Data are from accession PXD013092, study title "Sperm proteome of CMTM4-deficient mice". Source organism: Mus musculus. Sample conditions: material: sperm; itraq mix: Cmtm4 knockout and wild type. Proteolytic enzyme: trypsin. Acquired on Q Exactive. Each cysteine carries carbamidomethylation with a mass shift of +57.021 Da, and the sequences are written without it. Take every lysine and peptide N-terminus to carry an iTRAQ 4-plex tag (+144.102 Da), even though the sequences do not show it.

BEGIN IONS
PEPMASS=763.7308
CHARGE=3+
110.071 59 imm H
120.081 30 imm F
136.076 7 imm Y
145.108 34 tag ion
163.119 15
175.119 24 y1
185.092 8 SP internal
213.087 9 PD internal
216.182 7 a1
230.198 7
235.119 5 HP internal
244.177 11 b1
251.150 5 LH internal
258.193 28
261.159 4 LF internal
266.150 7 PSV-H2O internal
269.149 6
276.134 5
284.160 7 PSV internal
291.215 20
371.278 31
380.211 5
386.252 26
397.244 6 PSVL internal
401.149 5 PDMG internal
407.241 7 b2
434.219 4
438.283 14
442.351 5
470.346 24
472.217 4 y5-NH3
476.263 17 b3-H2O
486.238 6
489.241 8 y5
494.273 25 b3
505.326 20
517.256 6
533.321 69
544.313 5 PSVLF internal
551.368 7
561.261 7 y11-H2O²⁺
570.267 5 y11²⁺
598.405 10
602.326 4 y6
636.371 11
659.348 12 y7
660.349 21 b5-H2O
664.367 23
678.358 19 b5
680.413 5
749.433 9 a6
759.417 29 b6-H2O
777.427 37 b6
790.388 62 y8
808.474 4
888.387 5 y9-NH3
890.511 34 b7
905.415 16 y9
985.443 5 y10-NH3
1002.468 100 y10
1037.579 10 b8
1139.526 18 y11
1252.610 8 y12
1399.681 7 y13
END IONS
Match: VYSPSVLFLHPDMGIGGAER
ID confidence: high
Mods: only the fixed ones | Chemical formula: C101[13C]3H161N26[15N]O29S | Precursor mass error: -1.7 ppm | Share of listed intensity explained: 67% | Backbone bonds with an ion: 15 of 19 | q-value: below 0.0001 | Protein's organism: Mus musculus | Neutral mass: 2288.171 Da